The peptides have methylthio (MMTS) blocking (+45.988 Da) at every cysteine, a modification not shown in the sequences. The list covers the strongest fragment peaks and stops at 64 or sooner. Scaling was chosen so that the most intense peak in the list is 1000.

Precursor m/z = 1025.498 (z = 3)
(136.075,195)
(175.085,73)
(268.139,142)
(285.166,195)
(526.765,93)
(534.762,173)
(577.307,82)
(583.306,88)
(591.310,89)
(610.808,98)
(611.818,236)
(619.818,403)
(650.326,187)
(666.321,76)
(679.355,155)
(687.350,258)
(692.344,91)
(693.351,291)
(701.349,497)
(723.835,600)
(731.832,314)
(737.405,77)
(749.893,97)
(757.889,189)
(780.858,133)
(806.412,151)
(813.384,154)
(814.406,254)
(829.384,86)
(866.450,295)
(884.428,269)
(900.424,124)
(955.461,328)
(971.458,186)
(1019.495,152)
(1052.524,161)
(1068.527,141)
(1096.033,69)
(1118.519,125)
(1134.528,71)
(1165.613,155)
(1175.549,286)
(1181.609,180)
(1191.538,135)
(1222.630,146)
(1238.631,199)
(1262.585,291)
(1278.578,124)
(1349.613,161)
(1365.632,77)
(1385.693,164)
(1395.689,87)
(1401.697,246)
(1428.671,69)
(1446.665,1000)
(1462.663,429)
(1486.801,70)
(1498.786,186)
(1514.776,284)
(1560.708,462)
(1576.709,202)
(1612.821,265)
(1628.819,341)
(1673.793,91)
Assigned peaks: 285.166 b2 +QR, 737.405 b7, 866.450 b8 +E, 1052.524 b9 +W, 526.765 b9++, 1165.613 b10 +I, 583.306 b10++, 1222.630 b11 +G, 611.818 b11++, 1262.585 b23++, 1096.033 y19-H2O++, 268.139 b2-NH3, 971.458 b18-NH3++, 1019.495 precursor-H2O+++, 136.075 immonium Y
Plausible peptides: {"QRPGQGLEWIGMIHPNSGSSNYNEKFK": "strong, 90%"}
Elemental formula: C135H204N40O41S
Explained intensity: 19%
Cleavages seen: 7 of 26
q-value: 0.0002
Observed mass: 3073.472 Da

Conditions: The protease here was trypsin. Measurements were performed with LTQ Orbitrap Elite as the instrument.